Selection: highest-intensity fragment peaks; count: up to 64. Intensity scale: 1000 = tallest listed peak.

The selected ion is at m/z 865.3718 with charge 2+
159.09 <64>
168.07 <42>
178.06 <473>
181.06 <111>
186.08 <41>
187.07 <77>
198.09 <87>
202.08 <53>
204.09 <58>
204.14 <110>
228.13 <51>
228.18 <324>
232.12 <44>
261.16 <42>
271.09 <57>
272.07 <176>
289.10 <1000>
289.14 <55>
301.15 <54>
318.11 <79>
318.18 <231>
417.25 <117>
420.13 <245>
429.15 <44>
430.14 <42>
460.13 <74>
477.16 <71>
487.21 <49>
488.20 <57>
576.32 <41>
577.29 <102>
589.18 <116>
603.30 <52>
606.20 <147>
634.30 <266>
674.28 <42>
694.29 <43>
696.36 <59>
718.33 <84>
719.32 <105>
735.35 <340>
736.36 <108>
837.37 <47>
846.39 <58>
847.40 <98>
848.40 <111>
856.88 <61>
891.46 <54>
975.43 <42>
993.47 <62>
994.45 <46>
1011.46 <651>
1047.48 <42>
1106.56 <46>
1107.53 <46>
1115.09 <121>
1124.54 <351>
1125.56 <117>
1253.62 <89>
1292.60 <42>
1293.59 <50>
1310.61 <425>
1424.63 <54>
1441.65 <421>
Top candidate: C[Carbamidomethyl]QMGEIFETGC[Carbamidomethyl]VNGK, 0.99
Chemical formula: C70H112N20O25S3 | Precursor mass error: +1.2 ppm | Precursor neutral mass: 1728.729 Da
Peak labels: b2 (289.10), y9 (1011.46), y12 (1310.61), y13 (1441.65), y10 (1124.54), y7 (735.35), y6 (634.30), b3 (420.13), y3 (318.18), b2-NH3 (272.07), b5 (606.20), y4 (417.25), b5-NH3 (589.18), y2 (204.14), y5 (577.29), y7-NH3 (718.33), internal MGE (318.11), internal GE (187.07), b4-NH3 (460.13), b4 (477.16), y8-H2O (846.39), b2-H2O (271.09), y13-NH3 (1424.63), y3-NH3 (301.15), y12-NH3 (1293.59), y10-NH3 (1107.53), y9-NH3 (994.45), y12-H2O (1292.60)

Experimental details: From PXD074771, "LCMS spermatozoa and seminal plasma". The sample material stems from Equus caballus. The sample: material: seminal plasma. Proteins were subjected to digestion with trypsin. For these measurements the instrument was Q Exactive HF and fragmentation was done by HCD.